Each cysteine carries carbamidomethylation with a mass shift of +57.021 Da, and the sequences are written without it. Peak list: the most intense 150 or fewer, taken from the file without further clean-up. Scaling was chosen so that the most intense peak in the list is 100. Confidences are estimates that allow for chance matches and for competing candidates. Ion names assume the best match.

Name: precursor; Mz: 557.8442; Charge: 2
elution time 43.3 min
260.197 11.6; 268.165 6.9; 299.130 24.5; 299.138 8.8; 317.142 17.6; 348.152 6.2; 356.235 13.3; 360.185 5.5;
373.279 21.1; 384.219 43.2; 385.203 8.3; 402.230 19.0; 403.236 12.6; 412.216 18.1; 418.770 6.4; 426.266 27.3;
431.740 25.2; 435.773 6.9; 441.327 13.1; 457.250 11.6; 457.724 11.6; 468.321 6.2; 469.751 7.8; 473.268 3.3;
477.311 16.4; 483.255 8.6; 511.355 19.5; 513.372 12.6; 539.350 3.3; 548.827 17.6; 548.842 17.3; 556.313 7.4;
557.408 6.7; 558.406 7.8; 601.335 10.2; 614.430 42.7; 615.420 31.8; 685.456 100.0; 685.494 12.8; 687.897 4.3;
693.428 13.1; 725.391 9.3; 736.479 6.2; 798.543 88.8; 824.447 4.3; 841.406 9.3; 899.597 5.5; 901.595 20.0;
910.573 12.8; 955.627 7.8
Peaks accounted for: y2 (260.20) | y3 (373.28) | y6 (614.43) | y7 (685.46) | y8 (798.54) | y9 (899.60) | b4 (317.14) | y10-NH3^2 (477.31) | b4-H2O (299.14) | b5-H2O (412.22) | b6-H2O (483.26) | precursor-H2O^2 (548.84)
Top hit: SGATIAGALLLK
Confidence: 99%
Close rivals: nothing close
Modified residues: none
Elemental formula: C50H91N13O15
Monoisotopic mass: 1113.6758 Da
Mass error: -1.7 ppm
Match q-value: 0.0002
Protein match: Undecaprenyl-diphosphatase (uppP, B8H6C3)
Position in protein: 165-176
Taxon: Caulobacter vibrioides

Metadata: This one is from Caulobacter vibrioides NA1000. Peptides were generated by digestion with trypsin. The instrument was timsTOF Pro.